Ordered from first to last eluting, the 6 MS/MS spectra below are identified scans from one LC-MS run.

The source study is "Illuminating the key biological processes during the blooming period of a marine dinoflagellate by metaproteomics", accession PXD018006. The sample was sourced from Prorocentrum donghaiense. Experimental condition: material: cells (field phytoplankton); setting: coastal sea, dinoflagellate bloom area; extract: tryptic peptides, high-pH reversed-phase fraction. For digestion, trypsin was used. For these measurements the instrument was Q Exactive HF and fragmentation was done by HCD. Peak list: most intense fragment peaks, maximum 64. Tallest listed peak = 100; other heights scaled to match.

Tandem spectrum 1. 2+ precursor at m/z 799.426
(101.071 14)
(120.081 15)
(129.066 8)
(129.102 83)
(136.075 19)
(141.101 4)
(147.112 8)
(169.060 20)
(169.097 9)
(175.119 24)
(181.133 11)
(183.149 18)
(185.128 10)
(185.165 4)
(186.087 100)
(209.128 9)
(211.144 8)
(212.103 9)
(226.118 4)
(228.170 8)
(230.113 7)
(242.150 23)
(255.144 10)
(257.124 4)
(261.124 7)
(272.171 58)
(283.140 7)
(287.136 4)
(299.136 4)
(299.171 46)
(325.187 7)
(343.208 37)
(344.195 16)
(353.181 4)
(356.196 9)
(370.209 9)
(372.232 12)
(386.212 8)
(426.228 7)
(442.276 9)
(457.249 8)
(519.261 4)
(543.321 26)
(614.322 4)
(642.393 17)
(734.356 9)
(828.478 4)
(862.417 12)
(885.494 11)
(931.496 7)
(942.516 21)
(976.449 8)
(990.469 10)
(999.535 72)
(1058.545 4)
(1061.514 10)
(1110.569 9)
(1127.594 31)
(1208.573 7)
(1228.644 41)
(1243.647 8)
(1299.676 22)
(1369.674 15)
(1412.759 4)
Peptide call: GQLATQGGGWVTVAPR (99%)
Assigned peaks:
mz,ion
186.087,b2
999.535,y10
272.171,y2
299.171,b3
1228.644,y12
343.208,y3
1127.594,y11
543.321,y5
175.119,y1
242.150,internal-QL
1299.676,y13
942.516,y9
169.060,b2-NH3
642.393,y6
101.071,immonium Q
885.494,y8
185.128,internal-LA
255.144,y2-NH3
370.209,b4
212.103,internal-TQ-H2O
169.097,internal-AP
1110.569,y11-NH3
442.276,y4
230.113,internal-TQ
141.101,internal-AP-CO
353.181,b4-NH3
828.478,y7
287.136,internal-TQG
1412.759,y14

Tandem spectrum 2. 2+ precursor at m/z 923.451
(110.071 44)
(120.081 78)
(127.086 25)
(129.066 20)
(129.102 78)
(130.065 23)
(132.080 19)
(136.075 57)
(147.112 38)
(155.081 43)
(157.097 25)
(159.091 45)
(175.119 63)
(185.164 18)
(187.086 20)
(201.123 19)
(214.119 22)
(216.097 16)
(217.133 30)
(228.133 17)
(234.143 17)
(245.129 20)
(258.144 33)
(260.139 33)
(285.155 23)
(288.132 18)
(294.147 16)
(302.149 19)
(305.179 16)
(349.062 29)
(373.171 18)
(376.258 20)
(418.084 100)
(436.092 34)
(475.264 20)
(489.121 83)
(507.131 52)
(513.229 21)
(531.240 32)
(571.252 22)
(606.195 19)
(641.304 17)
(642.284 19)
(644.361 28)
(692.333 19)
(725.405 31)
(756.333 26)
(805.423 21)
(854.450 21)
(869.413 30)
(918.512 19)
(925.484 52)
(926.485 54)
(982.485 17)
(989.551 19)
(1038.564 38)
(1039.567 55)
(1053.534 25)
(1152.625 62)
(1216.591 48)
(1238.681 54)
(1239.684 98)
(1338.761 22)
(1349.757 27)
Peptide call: GVTDSAVYAILNANYM[+15.9949]K (90%)
Assigned peaks:
mz,ion
129.102,a2
136.075,immonium Y
1216.591,y10
147.112,y1
258.144,b3
531.240,b6
869.413,y7
756.333,y6
157.097,b2
1053.534,y9
571.252,y4
513.229,b6-H2O
642.284,y5
692.333,y6-CH4SO
373.171,b4
982.485,y8
294.147,y2

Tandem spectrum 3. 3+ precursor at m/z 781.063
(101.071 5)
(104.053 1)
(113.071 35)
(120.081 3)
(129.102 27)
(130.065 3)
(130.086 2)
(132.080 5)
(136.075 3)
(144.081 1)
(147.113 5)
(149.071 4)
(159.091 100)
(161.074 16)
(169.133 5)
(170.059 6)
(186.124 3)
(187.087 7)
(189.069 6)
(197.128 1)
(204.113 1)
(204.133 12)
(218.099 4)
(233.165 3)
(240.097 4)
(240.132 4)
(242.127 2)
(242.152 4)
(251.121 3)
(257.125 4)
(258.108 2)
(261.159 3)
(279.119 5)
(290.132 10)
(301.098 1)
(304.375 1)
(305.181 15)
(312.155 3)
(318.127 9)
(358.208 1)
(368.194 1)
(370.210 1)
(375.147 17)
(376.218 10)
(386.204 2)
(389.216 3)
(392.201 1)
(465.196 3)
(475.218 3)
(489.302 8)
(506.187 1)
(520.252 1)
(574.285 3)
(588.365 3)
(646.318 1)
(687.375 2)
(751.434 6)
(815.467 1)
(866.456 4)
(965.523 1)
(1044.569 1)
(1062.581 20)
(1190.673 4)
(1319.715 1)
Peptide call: GMWMFLQQEKPVDYVLATGK (99%)
Assigned peaks:
mz,ion
159.091,immonium W
129.102,y1-H2O
1062.581,y10
375.147,b3
161.074,a2
305.181,y3
204.133,y2
376.218,y4
290.132,internal-MW-CO
318.127,internal-MW
489.302,y5
189.069,b2
751.434,y7
147.113,y1
169.133,internal-PV-CO
101.071,immonium Q
257.125,internal-QQ
866.456,y8
1190.673,y11
240.097,internal-QE-H2O
120.081,immonium F
233.165,internal-FL-CO
136.075,immonium Y
312.155,internal-PVD
261.159,internal-FL
389.216,internal-FLQ
465.196,internal-WMF
186.124,y2-H2O
588.365,y6
475.218,internal-PVDY
574.285,internal-PVDYV
386.204,internal-QEK
130.086,y1-NH3
258.108,internal-QE
197.128,internal-PV
1319.715,y12
392.201,internal-MFL
368.194,internal-QEK-H2O
358.208,y4-H2O
104.053,immonium M
965.523,y9
1044.569,y10-H2O
370.210,internal-LQQ
506.187,b4

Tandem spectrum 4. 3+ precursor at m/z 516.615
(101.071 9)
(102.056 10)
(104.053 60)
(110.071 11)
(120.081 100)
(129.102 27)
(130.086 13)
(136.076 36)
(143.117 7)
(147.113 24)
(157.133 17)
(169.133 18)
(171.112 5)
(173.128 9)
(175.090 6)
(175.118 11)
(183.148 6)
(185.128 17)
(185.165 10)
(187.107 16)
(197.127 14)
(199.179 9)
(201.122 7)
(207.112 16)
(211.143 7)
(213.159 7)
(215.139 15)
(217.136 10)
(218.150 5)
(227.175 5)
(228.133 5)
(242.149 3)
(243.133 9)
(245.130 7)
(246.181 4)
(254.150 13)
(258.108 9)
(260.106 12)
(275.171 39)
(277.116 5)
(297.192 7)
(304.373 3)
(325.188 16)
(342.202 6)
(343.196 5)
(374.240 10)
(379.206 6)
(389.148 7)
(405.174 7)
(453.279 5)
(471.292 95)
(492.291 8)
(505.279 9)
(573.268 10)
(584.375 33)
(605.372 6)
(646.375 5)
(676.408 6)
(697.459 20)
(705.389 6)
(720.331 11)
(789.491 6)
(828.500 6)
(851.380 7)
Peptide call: LAMQEFMILPVGAK (99%)
Assigned peaks:
mz,ion
120.081,immonium F
471.292,y5
104.053,immonium M
275.171,y3
584.375,y6
129.102,y1-H2O
147.113,y1
697.459,y7
169.133,internal-PV-CO
185.128,b2
157.133,a2
325.188,internal-PVGA
197.127,internal-PV
254.150,internal-PVG
130.086,y1-NH3
260.106,internal-MQ
720.331,b6
217.136,internal-MI-CO
374.240,y4
102.056,immonium E
573.268,b5
258.108,internal-QE
101.071,immonium Q
505.279,internal-FMIL
199.179,internal-IL-CO
201.122,y2-NH3
405.174,internal-QEF
851.380,b7
211.143,internal-LP
245.130,internal-MI
389.148,internal-MQE
183.148,internal-LP-CO
828.500,y8
227.175,internal-IL
218.150,y2
277.116,internal-EF
228.133,internal-VGA

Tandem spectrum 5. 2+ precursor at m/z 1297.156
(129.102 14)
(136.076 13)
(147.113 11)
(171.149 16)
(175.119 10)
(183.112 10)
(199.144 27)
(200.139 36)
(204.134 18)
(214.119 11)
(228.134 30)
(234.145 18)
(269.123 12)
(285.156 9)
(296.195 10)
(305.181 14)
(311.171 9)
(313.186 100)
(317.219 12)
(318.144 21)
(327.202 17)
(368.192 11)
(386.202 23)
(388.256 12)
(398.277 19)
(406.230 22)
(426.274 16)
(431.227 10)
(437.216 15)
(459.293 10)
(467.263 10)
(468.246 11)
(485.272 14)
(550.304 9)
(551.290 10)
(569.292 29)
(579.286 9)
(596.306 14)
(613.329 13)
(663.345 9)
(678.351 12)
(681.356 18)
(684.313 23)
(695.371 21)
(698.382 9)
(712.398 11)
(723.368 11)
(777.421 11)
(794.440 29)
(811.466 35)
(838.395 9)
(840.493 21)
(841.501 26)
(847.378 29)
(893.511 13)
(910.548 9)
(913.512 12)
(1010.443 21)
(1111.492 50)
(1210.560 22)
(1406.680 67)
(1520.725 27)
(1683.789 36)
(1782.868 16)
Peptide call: VVNIGTNLVYNPVVTYYDYTASK (99%)
Assigned peaks:
mz,ion
313.186,b3
1406.680,y12
1111.492,y9
200.139,internal-NI-CO
1683.789,y14
811.466,b8
228.134,internal-NI
794.440,b8-NH3
569.292,y5
847.378,y7
1520.725,y13
199.144,b2
386.202,internal-NIGT
684.313,y6
1210.560,y10
406.230,y4
1010.443,y8
398.277,a4
681.356,b7-NH3
234.145,y2
327.202,internal-VNI
426.274,b4
171.149,a2
1782.868,y15
305.181,y3
129.102,y1-H2O
136.076,immonium Y
893.511,b9-NH3
723.368,internal-PVVTYY
147.113,y1
214.119,internal-VN
296.195,internal-PVV
285.156,internal-NIG
311.171,internal-NPV
698.382,b7

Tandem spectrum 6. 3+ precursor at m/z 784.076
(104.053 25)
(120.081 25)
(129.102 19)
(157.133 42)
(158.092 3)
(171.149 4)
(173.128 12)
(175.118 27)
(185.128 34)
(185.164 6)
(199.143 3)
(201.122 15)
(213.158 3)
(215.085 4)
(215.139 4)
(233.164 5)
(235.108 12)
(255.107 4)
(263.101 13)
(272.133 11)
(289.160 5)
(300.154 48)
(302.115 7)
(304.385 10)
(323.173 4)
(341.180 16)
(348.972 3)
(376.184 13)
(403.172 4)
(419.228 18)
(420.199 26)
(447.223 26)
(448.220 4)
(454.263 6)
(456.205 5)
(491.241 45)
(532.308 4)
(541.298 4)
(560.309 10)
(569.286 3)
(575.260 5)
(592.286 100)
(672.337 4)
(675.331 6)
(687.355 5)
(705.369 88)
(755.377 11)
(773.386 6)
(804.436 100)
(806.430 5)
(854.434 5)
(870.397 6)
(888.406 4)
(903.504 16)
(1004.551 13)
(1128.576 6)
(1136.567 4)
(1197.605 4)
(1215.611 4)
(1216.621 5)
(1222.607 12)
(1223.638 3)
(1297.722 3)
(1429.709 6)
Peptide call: ALDFIDPDKLSMTVVLTAMNR (99%)
Assigned peaks:
mz,ion
804.436,y7
592.286,y5
705.369,y6
300.154,b3
491.241,y4
157.133,a2
185.128,b2
175.118,y1
447.223,b4
420.199,y3
120.081,immonium F
104.053,immonium M
419.228,a4
903.504,y8
341.180,internal-PDK
201.122,internal-LS
1004.551,y9
376.184,internal-LDF
263.101,internal-DF
173.128,internal-LS-CO
1222.607,y11
235.108,internal-DF-CO
272.133,y2-NH3
560.309,b5
454.263,internal-PDKL
675.331,b6
1128.576,b10
1429.709,b13-H2O
185.164,internal-VL-CO
575.260,y5-NH3
289.160,y2
456.205,internal-DPDK
1216.621,b11 isotope
687.355,y6-H2O
1215.611,b11
672.337,internal-PDKLSM
541.298,internal-PDKLS
1197.605,b11-H2O
171.149,internal-VV-CO
215.139,internal-LT
403.172,y3-NH3
532.308,a5
199.143,internal-VV
213.158,internal-VL
158.092,y1-NH3